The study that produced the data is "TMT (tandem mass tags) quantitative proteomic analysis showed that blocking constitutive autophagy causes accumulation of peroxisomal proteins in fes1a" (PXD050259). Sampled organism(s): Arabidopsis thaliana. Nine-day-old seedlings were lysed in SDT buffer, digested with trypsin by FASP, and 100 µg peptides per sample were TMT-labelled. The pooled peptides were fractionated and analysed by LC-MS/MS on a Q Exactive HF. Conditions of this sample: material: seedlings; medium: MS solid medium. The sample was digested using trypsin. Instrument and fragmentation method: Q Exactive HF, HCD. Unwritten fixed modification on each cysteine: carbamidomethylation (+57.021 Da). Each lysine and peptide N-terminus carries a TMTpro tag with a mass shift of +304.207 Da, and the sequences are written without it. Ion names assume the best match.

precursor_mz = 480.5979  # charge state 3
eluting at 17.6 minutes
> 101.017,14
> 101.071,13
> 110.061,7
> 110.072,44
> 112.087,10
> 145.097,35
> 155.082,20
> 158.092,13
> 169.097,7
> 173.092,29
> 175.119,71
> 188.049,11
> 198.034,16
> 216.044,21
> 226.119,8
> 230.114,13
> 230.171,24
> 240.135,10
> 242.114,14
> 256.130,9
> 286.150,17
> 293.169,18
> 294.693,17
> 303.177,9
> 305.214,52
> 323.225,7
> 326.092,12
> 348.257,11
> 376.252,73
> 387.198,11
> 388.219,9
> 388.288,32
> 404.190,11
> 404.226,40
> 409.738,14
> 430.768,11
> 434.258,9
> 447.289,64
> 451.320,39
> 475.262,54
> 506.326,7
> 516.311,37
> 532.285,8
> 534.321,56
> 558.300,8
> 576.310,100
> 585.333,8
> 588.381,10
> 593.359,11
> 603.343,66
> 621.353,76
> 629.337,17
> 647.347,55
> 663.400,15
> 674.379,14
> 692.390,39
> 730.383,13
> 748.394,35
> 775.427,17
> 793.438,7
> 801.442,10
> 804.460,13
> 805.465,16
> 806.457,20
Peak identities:
  175.119 y1 +R
  303.177 y2 +Q
  404.226 y3 +T
  475.262 y4 +A
  576.310 y5 +T
  647.347 y6 +A
  748.394 y7 +T
  376.252 b1 +A
  447.289 b2 +A
  534.321 b3 +S
  621.353 b4 +S
  692.390 b5 +A
  793.438 b6 +T
  158.092 y1-NH3
  286.150 y2-NH3
  387.198 y3-NH3
  558.300 y5-H2O
  629.337 y6-H2O
  730.383 y7-H2O
  516.311 b3-H2O
  603.343 b4-H2O
  674.379 b5-H2O
  775.427 b6-H2O
  348.257 a1
  506.326 a3
  593.359 a4
  145.097 int AT-CO
  155.082 int AT-H2O
  173.092 int AT
  230.114 int TQ
  101.071 imm. Q
  112.087 imm. R-NH3
  305.214 cleaved tag
Rank 1: AASSATATATQR
Confidence: 99%
Chemical formula: C52[13C]7H103N17[15N]2O22
Intensity explained: 70%
Bond coverage: 11 of 11
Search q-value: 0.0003
Neutral mass: 1438.772 Da